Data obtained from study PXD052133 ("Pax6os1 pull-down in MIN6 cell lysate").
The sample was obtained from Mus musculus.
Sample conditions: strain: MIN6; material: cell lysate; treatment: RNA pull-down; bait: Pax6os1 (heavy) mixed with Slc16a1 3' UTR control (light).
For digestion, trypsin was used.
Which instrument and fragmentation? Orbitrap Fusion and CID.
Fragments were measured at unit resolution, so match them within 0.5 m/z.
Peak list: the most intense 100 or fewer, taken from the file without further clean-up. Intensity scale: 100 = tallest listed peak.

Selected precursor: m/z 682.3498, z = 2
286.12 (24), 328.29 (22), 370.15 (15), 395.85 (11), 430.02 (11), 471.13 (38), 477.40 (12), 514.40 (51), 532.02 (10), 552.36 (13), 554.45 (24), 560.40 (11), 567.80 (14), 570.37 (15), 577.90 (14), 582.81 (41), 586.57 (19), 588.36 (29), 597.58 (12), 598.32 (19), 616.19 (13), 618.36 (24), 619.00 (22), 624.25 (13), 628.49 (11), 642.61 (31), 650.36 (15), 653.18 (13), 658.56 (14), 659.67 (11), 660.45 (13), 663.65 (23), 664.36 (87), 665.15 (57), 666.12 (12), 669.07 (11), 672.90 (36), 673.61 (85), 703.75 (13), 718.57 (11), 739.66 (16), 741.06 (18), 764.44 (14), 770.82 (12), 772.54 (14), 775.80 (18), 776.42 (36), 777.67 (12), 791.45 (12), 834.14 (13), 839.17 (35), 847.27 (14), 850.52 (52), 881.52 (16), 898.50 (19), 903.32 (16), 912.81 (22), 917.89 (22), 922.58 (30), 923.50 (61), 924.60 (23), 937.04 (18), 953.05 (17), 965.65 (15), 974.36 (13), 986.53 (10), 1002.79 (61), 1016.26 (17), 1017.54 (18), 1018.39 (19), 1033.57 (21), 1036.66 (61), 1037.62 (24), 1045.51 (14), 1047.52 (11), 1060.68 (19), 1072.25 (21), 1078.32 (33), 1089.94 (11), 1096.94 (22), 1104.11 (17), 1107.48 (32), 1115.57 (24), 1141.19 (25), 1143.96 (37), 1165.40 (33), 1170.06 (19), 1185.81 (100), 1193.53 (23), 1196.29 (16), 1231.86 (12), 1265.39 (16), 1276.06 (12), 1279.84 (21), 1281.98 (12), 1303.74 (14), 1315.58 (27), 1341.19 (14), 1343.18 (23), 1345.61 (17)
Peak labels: 286.12 = y2 +TR[Label:13C(6)15N(4)]; 514.40 = y4 +DI; 776.42 = y6 +VY; 923.50 = y7 +M[Oxidation]; 1036.66 = y8 +L; 1107.48 = y9 +A; 554.45 = y9(2+); 582.81 = y10(2+) +G; 328.29 = b5; 588.36 = b7 +LM[Oxidation]; 850.52 = b9 +VY; 965.65 = b10 +D; 570.37 = b7-H2O; 673.61 = precursor-H2O(2+); 924.60 = y7+i; 1037.62 = y8+i
Top hit: GAAGALM[Oxidation]VYDITR[Label:13C(6)15N(4)] 0.99
Modified residues: oxidation on M7 and a heavy SILAC label on R13 | Elemental formula: C52[13C]6H96N12[15N]4O19S | Monoisotopic mass: 1362.6841 Da | Mass error: +0.7 ppm | Matched intensity: 26% | Backbone bonds with an ion: 8 of 12 | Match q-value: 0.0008 | Protein: Ras-related protein Rab-14 (Rab14, Q91V41) | Location: 83-95 | Species: Mus musculus | Observed mass: 1362.685 Da